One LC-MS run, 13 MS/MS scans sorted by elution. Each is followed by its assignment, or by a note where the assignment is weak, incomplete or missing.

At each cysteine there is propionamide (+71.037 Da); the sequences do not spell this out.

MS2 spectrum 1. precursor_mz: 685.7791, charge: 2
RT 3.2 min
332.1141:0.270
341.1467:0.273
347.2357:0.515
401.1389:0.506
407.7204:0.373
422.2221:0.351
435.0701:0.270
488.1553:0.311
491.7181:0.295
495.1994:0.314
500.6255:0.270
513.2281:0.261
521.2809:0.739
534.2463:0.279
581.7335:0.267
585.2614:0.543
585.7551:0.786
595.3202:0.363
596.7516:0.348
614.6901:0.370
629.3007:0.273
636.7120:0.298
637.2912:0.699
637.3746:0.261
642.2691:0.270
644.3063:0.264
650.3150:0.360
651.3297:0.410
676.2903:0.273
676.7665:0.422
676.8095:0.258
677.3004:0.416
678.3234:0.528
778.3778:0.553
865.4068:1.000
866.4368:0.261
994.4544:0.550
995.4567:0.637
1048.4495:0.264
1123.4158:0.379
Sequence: SDCESQECVTK [firm]
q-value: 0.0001 | Neutral mass: 1369.544 Da
Fragment assignments: 347.2357 [y3+]; 521.2809 [y4+]; 642.2691 [y10++]; 650.3150 [y5+]; 676.7665 [p-H2O++]; 778.3778 [y6+]; 865.4068 [y7+]; 994.4544 [y8+]; 995.4567 [y8+ isotope]; 1123.4158 [b9+]

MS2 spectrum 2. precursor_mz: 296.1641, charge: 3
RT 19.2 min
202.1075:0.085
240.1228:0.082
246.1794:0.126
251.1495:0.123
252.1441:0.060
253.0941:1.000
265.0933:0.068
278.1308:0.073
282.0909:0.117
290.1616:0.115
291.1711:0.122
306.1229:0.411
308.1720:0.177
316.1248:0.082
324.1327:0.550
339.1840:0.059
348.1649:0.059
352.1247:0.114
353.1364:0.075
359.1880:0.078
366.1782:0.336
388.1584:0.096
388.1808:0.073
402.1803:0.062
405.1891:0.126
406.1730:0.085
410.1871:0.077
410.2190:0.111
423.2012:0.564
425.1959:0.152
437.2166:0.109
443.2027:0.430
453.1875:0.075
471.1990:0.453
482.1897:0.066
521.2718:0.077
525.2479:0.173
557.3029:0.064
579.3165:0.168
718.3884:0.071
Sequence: GIHDAFVK [good]
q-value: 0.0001 | Neutral mass: 885.470 Da
Fragment assignments: 246.1794 [y2+]; 290.1616 [y5++]; 308.1720 [b3+]; 405.1891 [b4-H2O+]; 423.2012 [b4+]; 579.3165 [y5+]

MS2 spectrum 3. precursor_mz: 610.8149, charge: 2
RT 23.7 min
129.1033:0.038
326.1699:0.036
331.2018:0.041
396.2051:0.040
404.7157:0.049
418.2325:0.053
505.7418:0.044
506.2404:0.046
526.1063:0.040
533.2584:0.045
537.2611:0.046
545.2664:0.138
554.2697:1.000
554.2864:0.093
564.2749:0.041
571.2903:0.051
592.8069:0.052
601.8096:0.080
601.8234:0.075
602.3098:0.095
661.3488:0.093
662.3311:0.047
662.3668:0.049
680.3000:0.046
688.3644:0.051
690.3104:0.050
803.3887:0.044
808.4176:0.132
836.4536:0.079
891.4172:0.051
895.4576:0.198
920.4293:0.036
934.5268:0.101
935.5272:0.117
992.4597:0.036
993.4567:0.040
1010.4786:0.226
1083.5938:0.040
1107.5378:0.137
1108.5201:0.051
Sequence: LPDSFKDSPSK [firm]
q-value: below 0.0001 | Neutral mass: 1219.615 Da
Fragment assignments: 129.1033 [y1-H2O+]; 326.1699 [b3+]; 331.2018 [y3+]; 396.2051 [y7-NH3++]; 404.7157 [y7++]; 418.2325 [y4+]; 505.7418 [y9++]; 506.2404 [y9++ isotope]; 533.2584 [y5+]; 545.2664 [y10-H2O++]; 554.2697 [y10++]; 601.8096 [p-H2O++]; 602.3098 [p-NH3++]; 661.3488 [y6+]; 688.3644 [b6+]; 690.3104 [int(PDSFKD)]; 803.3887 [b7+]; 808.4176 [y7+]; 895.4576 [y8+]; 992.4597 [y9-H2O+]; 993.4567 [y9-NH3+]; 1010.4786 [y9+]; 1107.5378 [y10+]

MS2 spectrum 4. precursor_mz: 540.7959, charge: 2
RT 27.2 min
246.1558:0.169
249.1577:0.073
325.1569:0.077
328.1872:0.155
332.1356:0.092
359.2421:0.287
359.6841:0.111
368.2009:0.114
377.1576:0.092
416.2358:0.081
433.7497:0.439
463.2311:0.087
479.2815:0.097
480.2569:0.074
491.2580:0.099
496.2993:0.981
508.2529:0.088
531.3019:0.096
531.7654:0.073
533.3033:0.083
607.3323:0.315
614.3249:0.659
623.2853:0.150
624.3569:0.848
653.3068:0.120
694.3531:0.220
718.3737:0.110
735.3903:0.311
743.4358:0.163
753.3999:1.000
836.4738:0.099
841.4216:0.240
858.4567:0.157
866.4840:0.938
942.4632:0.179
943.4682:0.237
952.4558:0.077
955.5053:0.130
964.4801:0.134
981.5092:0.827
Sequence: VDLEQHLAR [firm]
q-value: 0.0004 | Neutral mass: 1079.577 Da
Fragment assignments: 246.1558 [y2+]; 328.1872 [b3+]; 359.2421 [y3+]; 368.2009 [y6-H2O++]; 433.7497 [y7++]; 491.2580 [y8++]; 496.2993 [y4+]; 508.2529 [int(LEQH)]; 607.3323 [y5-NH3+]; 624.3569 [y5+]; 735.3903 [y6-H2O+]; 753.3999 [y6+]; 866.4840 [y7+]; 964.4801 [y8-NH3+]; 981.5092 [y8+]

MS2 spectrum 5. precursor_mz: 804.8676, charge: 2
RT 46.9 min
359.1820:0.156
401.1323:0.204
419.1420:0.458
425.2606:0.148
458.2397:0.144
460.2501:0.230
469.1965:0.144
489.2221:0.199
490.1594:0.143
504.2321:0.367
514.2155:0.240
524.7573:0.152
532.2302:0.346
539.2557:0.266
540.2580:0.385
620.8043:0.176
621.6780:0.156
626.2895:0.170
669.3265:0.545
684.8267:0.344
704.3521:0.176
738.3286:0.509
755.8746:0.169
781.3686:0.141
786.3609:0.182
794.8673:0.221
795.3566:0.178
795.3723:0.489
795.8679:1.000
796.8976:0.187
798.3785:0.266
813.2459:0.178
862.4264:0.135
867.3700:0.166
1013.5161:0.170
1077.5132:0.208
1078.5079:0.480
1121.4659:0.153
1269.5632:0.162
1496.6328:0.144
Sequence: ISDDTPLEMM(+15.99)TSPR [tentative]; or ISDDTPLEM(+15.99)MTSPR [tentative]
The fragments leave the site open.
Neutral mass: 1607.721 Da
Fragment assignments, taking the likeliest candidate: 419.1420 [int(SDDT)]; 460.2501 [y4+]; 504.2321 [a5+]; 514.2155 [b5-H2O+]; 532.2302 [b5+]; 539.2557 [y9++]; 738.3286 [y6+]; 795.8679 [p-H2O++]; 867.3700 [y7+]; 1013.5161 [y9-CH4SO+]; 1077.5132 [y9+]

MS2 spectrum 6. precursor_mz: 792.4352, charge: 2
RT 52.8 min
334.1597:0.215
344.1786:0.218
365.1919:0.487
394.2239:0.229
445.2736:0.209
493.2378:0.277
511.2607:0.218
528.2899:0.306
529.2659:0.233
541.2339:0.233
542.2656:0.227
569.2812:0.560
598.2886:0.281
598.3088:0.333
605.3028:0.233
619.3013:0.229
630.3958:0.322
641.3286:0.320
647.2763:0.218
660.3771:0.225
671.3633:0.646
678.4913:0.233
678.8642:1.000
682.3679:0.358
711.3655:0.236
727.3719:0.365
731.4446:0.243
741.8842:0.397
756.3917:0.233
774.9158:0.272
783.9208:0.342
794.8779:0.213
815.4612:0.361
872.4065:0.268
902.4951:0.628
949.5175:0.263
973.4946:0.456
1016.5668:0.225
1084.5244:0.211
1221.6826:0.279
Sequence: INHGFLSADQQLIK [good]
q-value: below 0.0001 | Neutral mass: 1582.856 Da
Fragment assignments: 365.1919 [b3+]; 542.2656 [b10++]; 569.2812 [b5+]; 678.8642 [y12++]; 682.3679 [b6+]; 727.3719 [y13-NH3++]; 783.9208 [p-NH3++]; 815.4612 [y7+]; 902.4951 [y8+]

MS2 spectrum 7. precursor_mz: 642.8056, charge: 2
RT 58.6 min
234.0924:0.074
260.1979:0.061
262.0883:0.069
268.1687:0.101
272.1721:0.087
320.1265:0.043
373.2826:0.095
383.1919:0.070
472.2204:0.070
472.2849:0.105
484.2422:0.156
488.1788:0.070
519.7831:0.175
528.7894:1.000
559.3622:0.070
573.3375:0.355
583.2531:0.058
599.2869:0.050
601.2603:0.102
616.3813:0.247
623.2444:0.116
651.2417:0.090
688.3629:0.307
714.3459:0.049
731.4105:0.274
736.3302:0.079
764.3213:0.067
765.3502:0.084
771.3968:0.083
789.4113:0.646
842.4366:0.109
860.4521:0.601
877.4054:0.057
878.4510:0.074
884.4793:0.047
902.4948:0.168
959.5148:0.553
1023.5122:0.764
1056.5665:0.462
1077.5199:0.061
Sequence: SCYEDGWLIK [firm]
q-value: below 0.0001 | Neutral mass: 1283.597 Da
Fragment assignments: 234.0924 [a2+]; 260.1979 [y2+]; 262.0883 [b2+]; 373.2826 [y3+]; 472.2204 [int(DGWL)]; 488.1788 [int(EDGW)]; 559.3622 [y4+]; 599.2869 [y9++]; 616.3813 [y5+]; 731.4105 [y6+]; 842.4366 [y7-H2O+]; 860.4521 [y7+]; 1023.5122 [y8+]
Probable co-eluting peptide: DIPGLTDTTVPR [z=2] - 272.1721 [y2+]; 383.1919 [b4+]; 573.3375 [y5+]; 688.3629 [y6+]; 789.4113 [y7+]; 902.4948 [y8+]; 959.5148 [y9+]; 1056.5665 [y10+]

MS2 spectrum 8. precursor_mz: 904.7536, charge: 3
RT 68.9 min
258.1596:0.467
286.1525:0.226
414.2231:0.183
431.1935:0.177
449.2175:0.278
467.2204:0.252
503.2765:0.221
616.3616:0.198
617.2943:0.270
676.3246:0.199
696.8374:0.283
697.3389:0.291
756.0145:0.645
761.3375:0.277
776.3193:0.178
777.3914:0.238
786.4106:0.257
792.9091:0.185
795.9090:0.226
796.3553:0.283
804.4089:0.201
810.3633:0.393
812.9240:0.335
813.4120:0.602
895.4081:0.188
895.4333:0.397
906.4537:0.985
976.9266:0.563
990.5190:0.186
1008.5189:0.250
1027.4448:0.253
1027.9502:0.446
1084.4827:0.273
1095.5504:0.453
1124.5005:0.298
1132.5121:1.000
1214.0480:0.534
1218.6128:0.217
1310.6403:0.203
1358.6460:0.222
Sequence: WVYPLTPEANFTDSTTQSCTHSR [tentative]
Neutral mass: 2711.239 Da
Fragment assignments: 258.1596 [a2+]; 286.1525 [b2+]; 449.2175 [b3+]; 761.3375 [y6+]; 976.9266 [y17++]; 1027.4448 [y18++]; 1027.9502 [y18++ isotope]; 1132.5121 [y20++]; 1214.0480 [y21++]

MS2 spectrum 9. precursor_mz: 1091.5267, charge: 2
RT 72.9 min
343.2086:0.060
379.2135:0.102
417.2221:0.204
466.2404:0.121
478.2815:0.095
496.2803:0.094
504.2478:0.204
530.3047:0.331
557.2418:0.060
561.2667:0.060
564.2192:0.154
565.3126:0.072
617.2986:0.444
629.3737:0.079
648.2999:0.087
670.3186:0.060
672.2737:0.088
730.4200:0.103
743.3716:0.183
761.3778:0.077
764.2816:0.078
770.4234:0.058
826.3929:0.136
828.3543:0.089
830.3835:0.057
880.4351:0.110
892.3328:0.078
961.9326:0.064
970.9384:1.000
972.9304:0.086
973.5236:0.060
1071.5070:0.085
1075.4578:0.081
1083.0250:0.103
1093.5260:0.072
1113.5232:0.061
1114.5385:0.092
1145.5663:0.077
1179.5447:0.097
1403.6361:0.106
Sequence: EIPGVCENGVCINM(+15.99)VGSFR [good]
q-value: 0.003 | Neutral mass: 2181.039 Da
Fragment assignments: 466.2404 [y4+]; 496.2803 [b5+]; 565.3126 [y5+]; 670.3186 [b6+]; 826.3929 [y7+]; 961.9326 [y17-NH3++]; 1113.5232 [y9+]

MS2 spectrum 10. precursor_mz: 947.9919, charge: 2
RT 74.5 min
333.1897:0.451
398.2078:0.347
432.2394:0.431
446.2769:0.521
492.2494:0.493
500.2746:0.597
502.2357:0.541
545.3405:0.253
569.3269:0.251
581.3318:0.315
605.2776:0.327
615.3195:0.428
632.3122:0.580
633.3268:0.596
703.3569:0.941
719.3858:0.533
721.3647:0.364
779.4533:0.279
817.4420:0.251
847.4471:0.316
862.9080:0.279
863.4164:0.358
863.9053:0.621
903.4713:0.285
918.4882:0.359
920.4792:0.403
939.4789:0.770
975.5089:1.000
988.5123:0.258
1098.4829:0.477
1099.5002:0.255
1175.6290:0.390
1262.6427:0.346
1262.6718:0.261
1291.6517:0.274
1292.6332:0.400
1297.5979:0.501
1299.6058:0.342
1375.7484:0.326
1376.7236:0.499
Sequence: GM(+15.99)TTLLSSLGAQCVIASR [firm]
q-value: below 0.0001 | Neutral mass: 1893.969 Da
Fragment assignments: 333.1897 [y3+]; 446.2769 [y4+]; 502.2357 [b5-H2O+]; 545.3405 [y5+]; 615.3195 [b6-H2O+]; 633.3268 [b6+]; 719.3858 [y6+]; 847.4471 [y7+]; 918.4882 [y8+]; 920.4792 [b9+]; 939.4789 [p-NH3++]; 975.5089 [y9+]; 1175.6290 [y11+]; 1262.6427 [y12+]; 1375.7484 [y13+]

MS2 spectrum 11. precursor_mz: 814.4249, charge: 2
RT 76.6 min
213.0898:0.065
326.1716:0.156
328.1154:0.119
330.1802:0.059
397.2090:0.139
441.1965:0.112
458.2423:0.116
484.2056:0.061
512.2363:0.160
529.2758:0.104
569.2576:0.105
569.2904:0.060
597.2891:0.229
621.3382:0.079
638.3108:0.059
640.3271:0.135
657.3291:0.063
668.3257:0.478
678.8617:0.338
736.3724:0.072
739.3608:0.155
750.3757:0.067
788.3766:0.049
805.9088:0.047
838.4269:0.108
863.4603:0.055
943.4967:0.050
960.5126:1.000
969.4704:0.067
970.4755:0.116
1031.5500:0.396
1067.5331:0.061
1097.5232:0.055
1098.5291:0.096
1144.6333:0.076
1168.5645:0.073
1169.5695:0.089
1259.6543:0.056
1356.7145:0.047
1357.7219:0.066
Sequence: GVDPDLAPLENFNVK [firm]
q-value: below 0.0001 | Neutral mass: 1626.835 Da
Fragment assignments: 326.1716 [int(PDL)]; 328.1154 [int(DPD)]; 397.2090 [int(PDLA)]; 441.1965 [int(DPDL)]; 484.2056 [b5+]; 569.2904 [a6+]; 597.2891 [b6+]; 621.3382 [y5+]; 640.3271 [a7+]; 668.3257 [b7+]; 678.8617 [y12++]; 736.3724 [y13++]; 750.3757 [y6+]; 805.9088 [p-NH3++]; 863.4603 [y7+]; 943.4967 [y8-NH3+]; 960.5126 [y8+]; 1031.5500 [y9+]; 1144.6333 [y10+]; 1259.6543 [y11+]; 1356.7145 [y12+]; 1357.7219 [y12+ isotope]

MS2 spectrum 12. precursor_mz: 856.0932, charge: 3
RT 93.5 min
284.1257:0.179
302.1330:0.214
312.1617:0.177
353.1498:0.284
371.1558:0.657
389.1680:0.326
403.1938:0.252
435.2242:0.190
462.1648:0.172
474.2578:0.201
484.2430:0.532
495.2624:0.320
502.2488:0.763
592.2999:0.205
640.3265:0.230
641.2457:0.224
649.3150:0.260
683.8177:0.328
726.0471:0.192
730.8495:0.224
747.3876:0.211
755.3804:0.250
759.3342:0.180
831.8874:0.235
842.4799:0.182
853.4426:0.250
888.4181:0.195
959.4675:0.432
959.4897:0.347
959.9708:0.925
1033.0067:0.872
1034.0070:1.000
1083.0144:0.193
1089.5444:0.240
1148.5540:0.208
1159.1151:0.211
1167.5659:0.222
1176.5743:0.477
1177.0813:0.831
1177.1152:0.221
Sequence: DVSSLFPDVVNCMQTDNLELKK [good]
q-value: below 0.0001 | Neutral mass: 2565.258 Da
Fragment assignments: 284.1257 [b3-H2O+]; 302.1330 [b3+]; 371.1558 [b4-H2O+]; 389.1680 [b4+]; 435.2242 [int(SSLF)]; 484.2430 [b5-H2O+]; 502.2488 [b5+]; 649.3150 [b6+]; 959.4675 [y16++]; 959.9708 [y16++ isotope]; 1033.0067 [y17++]; 1089.5444 [y18++]; 1167.5659 [y20-H2O++]; 1176.5743 [y20++]; 1177.0813 [y20++ isotope]

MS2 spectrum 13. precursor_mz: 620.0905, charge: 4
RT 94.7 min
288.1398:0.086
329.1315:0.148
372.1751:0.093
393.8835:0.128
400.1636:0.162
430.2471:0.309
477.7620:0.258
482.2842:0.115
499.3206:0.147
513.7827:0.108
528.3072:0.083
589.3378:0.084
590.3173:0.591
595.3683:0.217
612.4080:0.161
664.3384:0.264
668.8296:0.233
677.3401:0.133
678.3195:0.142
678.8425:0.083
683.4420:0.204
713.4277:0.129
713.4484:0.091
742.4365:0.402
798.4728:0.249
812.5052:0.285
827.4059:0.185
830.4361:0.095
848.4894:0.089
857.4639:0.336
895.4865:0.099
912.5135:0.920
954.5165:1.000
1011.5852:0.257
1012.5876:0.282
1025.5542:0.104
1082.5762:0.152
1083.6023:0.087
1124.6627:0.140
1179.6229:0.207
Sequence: KGTVLLADNVICPGAPDFLAHVR [firm]
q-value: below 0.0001 | Neutral mass: 2476.333 Da
Fragment assignments: 288.1398 [int(IC)]; 393.8835 [y11+++]; 400.1636 [int(CPGA)]; 477.7620 [y8++]; 482.2842 [y4+]; 499.3206 [b5+]; 590.3173 [y11++]; 595.3683 [y5+]; 612.4080 [b6+]; 668.8296 [y12-NH3++]; 677.3401 [y12++]; 683.4420 [b7+]; 742.4365 [y6+]; 798.4728 [b8+]; 857.4639 [y7+]; 895.4865 [b9-NH3+]; 912.5135 [b9+]; 954.5165 [y8+]; 1011.5852 [b10+]; 1012.5876 [b10+ isotope]; 1025.5542 [y9+]; 1082.5762 [y10+]; 1124.6627 [b11+]; 1179.6229 [y11+]

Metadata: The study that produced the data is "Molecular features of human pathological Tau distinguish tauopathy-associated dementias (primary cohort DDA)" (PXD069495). The sample was obtained from Homo sapiens. Sample details: material: cerebral cortex; clinical group: Alzheimer disease; extract: sarkosyl-insoluble fraction. Cleaved with trypsin. Which instrument? timsTOF Pro.